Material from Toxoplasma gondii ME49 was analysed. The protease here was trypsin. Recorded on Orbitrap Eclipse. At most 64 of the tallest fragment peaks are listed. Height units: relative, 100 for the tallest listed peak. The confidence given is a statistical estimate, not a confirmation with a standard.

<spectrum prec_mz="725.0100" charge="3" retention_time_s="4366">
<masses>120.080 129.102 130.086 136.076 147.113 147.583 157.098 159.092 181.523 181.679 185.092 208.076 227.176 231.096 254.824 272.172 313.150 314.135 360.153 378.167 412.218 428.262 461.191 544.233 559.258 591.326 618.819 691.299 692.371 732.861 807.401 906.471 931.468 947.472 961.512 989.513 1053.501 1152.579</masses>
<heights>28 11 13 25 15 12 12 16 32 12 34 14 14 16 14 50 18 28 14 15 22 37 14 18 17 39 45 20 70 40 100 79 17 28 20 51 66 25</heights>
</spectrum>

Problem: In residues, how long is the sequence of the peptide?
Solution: Residue count: 19.

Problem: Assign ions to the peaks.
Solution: y2 at 272.17; y4 at 428.26; y5 at 591.33; y6 at 692.37; y7 at 807.40; y8 at 906.47; y9 at 1053.50; y10 at 1152.58; y13 2+ at 732.86; b2-H2O at 185.09; b3-H2O at 314.14; b6-H2O at 691.30; internal GV-CO at 129.10; internal GV at 157.10; internal TE at 231.10; internal PSQ at 313.15; internal TEF-H2O at 360.15; internal TEF at 378.17; internal PSQV at 412.22; internal PSQVM(+15.99) at 559.26; Imm-F at 120.08; Imm-Y at 136.08

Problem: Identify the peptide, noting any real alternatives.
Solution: TTEFTEPSQVM(+15.99)VDTYGVPR
Certainty: 0.99
Other contenders: none in contention

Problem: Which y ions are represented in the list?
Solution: y2, y4, y5, y6, y7, y8, y9, y10 and y13.

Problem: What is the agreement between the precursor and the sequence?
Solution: Error in ppm: +1.7 (calculated m/z 725.0088).

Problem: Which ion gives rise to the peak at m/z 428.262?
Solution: m/z 428.262 = y4; the last 4 residues (GVPR), charge 1+.

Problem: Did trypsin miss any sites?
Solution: No, none.